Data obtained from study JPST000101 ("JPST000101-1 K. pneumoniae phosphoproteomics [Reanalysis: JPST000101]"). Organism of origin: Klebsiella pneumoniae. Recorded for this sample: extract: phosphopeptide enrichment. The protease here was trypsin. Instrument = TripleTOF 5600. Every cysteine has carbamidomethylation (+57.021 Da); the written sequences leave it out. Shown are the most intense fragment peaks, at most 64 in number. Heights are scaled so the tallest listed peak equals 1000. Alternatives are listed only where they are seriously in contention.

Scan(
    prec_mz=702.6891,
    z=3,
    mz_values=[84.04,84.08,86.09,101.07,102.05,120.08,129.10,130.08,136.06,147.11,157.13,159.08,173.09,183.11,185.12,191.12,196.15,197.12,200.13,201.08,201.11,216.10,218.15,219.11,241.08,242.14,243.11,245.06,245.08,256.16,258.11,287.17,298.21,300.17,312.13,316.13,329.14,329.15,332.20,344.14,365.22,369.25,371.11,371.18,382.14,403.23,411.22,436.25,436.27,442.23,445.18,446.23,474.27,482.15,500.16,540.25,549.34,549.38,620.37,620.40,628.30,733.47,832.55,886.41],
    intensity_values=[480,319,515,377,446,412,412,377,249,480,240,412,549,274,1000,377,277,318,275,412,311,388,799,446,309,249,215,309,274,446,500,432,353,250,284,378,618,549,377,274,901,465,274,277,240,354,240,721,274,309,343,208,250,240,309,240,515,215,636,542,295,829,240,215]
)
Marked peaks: [(218.15, "y2+"), (365.22, "y3+"), (436.25, "y4+"), (549.34, "y5+"), (620.37, "y6+"), (733.47, "y7+"), (832.55, "y8+"), (329.14, "b3+"), (442.23, "b4+"), (628.30, "b5+"), (886.41, "b7+"), (332.20, "int LAF"), (344.14, "int DEV"), (369.25, "int LALA"), (403.23, "int ALAF")]
Proposed sequence: AEQIWEEGSDEVLALAFAK (prob. 0.99)
PTMs: none
Calculated mass: 2105.0317 Da
Precursor mass error: +6.5 ppm
Bonds covered: 11 of 18
Observed mass: 2105.045 Da
Cleavage: one end was not made by the enzyme